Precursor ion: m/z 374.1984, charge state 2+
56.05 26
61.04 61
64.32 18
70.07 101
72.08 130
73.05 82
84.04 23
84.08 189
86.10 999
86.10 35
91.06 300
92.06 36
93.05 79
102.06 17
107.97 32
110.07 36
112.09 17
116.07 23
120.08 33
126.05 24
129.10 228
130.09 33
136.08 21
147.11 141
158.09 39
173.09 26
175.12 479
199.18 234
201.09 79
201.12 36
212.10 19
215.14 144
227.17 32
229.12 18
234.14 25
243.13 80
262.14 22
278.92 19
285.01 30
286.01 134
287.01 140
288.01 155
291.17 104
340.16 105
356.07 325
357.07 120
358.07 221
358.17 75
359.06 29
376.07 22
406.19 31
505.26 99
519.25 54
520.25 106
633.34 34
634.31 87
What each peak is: y1 147.11; y2 234.14; y3 291.17; y4 406.19; y5 505.26; y6 634.31; b2 243.13; y1-H2O 129.10; y1-NH3 130.09; a2 215.14; immonium V 72.08; immonium E-H2O 84.04; immonium K-NH3 84.08; immonium L/I 86.10; immonium E 102.06
Peptide matches: {"LEVDGSK": "99%"}
Calculated monoisotopic mass: 746.3810 Da
Precursor mass error: +1.6 ppm
Explained intensity: 40%
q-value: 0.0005
Source protein: Probable alpha-1,6-mannosyltransferase MNN11 (MNN11, P46985)
Position in protein: 107-113
Protein's organism: Saccharomyces cerevisiae
Precursor neutral mass: 746.382 Da

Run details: The sample is from Saccharomyces cerevisiae. Conditions of this sample: material: whole cell lysate, affinity pulldown eluate; medium: YPD; time: mid-exponential phase. The digestion used trypsin. Data were collected on Q Exactive.